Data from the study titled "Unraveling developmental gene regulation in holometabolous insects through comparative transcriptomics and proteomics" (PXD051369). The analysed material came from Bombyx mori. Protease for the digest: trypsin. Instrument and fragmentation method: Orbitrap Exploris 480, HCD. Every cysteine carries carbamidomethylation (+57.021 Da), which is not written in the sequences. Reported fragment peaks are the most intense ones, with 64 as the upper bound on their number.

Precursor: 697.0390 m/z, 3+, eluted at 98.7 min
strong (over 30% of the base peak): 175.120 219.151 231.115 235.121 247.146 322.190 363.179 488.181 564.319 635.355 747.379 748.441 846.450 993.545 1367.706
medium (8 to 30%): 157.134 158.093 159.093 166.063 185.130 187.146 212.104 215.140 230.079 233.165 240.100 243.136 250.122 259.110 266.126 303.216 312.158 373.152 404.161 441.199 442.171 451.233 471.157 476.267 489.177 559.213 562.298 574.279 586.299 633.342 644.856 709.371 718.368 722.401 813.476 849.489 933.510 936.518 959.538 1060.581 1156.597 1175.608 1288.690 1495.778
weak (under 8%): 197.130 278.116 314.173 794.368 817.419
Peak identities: y5+ at 635.355; a2+ at 219.151; b2+ at 247.146; int PH at 235.121; y12+ at 1367.706; int PHQ at 363.179; y2+ at 322.190; y6+ at 748.441; y4+ at 564.319; y9+ at 993.545; y1+ at 175.120; int TI at 215.140; y7+ at 849.489; int HQ at 266.126; int TI-CO at 187.146; int IE at 243.136; y3+ at 451.233; y8+ at 936.518; int PHQPN at 574.279; b6+ at 722.401; int NY-CO at 250.122; int IA-CO at 157.134; int IA at 185.130; y1-NH3+ at 158.093; int PN at 212.104; int IPHQ at 476.267; y10+ at 1156.597; int NY at 278.116; int TI-H2O at 197.130; int AIE at 314.173
Suggested sequence: VFIPHQPNYGSTIAIEFR [0.99]
PTMs: none
Molecular formula: C98H145N25O26
Monoisotopic mass: 2088.0793 Da
Precursor error: +7.6 ppm
Share of listed intensity explained: 62%
Backbone bonds with an ion: 12 of 17
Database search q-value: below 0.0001
Protein: acid phosphatase (101745576, A0A8R2AJB4)
Position in protein: 308-325
Measured neutral mass: 2088.095 Da
Order taken from the database: V1-F2, I3-Q6, P7-N8